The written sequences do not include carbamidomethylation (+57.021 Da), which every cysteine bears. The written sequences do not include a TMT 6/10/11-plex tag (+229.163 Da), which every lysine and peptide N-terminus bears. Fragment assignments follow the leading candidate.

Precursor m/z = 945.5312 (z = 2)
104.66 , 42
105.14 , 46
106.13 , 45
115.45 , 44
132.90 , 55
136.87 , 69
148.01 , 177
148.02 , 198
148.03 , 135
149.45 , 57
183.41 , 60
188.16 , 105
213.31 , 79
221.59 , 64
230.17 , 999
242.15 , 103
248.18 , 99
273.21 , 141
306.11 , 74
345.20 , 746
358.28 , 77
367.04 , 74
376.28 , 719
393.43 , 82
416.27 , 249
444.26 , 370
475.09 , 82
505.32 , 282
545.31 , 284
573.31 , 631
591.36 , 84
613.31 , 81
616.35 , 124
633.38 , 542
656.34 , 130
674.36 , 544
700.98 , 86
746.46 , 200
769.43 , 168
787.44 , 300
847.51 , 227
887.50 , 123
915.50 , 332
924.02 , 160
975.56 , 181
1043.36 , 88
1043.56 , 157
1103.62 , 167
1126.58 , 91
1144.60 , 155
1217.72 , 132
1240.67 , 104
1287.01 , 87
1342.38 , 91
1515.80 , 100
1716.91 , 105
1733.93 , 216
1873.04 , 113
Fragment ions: 376.28 y1, 505.32 y2, 633.38 y3, 746.46 y4, 847.51 y5, 975.56 y6, 1103.62 y7, 345.20 b1, 444.26 b2, 573.31 b3, 674.36 b4, 787.44 b5, 915.50 b6, 1043.56 b7, 1144.60 b8, 616.35 y3-NH3, 656.34 b4-H2O, 769.43 b5-H2O, 1126.58 b8-H2O, 416.27 a2, 545.31 a3, 887.50 a6, 242.15 LQ internal, 230.17 intact tag
Ranking:
#1 DVETLQQTIQEK	99%
Modifications: only the fixed ones
Formula: C76[13C]8H142N18[15N]2O28
Calculated monoisotopic mass: 1889.0512 Da
Bond coverage: 11 of 11
Organism: Mus musculus
Observed mass: 1889.048 Da

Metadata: Taxonomy: Mus musculus. Ex vivo enhanced RNA interactome capture (eRIC) was used to define the RNA-bound proteomes of mouse brain, kidney and liver, comparing UV-crosslinked organ cryosections with non-crosslinked controls and with the total proteome input. Sample details: strain: C57BL/6J; genotype: wild type. Protease for the digest: trypsin. Instrument of acquisition: Orbitrap Fusion Lumos.